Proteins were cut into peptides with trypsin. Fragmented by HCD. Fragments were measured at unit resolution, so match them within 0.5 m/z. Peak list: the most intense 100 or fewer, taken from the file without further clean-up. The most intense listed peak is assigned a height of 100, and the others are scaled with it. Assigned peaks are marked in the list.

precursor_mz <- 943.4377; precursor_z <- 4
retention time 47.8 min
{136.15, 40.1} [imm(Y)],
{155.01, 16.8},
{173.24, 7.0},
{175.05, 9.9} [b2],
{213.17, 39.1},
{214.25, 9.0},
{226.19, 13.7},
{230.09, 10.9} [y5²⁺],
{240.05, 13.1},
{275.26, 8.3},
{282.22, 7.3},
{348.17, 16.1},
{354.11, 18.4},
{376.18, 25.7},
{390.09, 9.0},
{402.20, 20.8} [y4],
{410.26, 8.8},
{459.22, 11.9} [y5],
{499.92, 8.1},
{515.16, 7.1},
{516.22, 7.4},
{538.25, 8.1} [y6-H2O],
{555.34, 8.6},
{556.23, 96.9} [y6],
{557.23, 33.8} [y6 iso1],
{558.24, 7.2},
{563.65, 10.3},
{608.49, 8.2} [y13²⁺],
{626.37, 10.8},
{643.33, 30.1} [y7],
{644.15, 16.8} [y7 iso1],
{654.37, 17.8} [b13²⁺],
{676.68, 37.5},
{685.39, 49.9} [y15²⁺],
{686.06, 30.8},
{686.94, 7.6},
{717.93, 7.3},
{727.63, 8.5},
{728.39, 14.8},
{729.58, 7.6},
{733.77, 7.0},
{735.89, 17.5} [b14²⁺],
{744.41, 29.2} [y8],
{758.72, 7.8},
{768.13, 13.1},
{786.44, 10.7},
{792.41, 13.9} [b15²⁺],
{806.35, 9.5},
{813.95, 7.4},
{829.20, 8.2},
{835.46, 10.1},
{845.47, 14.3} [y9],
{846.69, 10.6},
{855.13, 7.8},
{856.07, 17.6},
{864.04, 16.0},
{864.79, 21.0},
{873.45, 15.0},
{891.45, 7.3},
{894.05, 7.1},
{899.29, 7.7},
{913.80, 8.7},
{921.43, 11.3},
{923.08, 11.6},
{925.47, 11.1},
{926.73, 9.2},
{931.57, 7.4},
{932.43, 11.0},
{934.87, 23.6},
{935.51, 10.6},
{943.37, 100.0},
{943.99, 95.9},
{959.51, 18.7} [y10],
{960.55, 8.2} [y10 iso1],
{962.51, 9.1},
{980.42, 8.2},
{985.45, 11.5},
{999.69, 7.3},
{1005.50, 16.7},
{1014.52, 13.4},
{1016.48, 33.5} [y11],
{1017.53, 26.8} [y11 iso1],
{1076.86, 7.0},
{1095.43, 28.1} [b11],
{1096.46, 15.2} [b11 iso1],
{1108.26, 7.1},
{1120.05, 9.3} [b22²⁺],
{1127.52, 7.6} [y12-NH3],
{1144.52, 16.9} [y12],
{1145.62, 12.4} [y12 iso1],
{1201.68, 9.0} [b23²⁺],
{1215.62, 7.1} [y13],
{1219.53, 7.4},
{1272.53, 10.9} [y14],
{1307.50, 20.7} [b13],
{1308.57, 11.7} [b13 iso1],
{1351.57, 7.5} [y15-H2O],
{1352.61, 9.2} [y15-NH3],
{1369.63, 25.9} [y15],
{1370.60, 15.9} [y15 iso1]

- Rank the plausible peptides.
  SSGNYAGSRTNPDYLGSLGEPDYPGAQGNTTSPGPSAK
Probability: 0.99

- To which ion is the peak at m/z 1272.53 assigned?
  The ion y14 gives the peak at m/z 1272.53; it corresponds to the last 14 residues (GAQGNTTSPGPSAK), charge 1+.

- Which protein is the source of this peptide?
  Transmembrane channel-like protein (A0A8D1SD35), residues 141 to 178; number of other genes with the same peptide: 41.